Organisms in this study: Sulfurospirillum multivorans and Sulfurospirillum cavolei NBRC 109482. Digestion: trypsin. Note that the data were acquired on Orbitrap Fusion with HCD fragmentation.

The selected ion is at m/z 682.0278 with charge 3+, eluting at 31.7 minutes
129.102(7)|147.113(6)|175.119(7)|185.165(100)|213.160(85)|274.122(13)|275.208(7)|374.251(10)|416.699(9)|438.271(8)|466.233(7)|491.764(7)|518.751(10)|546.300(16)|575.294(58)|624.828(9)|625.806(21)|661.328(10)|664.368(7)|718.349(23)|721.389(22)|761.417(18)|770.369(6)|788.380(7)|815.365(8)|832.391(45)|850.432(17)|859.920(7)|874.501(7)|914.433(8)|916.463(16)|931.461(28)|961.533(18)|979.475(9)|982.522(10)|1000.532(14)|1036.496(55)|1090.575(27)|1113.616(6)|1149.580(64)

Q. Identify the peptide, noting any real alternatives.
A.
1. IVIDKDNTTIVNGN[Deamidated]GDKAR: almost certain

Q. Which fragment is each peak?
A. 185.17 a2; 213.16 b2; 832.39 y8; 931.46 y9; 718.35 y7; 546.30 y5; 916.46 y17^2; 1000.53 b9; 982.52 b9-H2O; 661.33 y6; 374.25 y3; 416.70 y8^2; 815.37 y8-NH3; 914.43 y9-NH3; 175.12 y1; 491.76 b9-H2O^2; 859.92 y16^2; 466.23 y9^2; 1113.62 b10

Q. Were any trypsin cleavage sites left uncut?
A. After K5 and K17; 2 in total.

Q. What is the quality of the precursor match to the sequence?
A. We calculate m/z 682.0272, so the error is +0.9 ppm.

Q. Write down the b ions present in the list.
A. b2, b9 and b10.

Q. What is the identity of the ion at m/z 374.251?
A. The peak at m/z 374.251 is y3: the last 3 residues (KAR), charge 1+.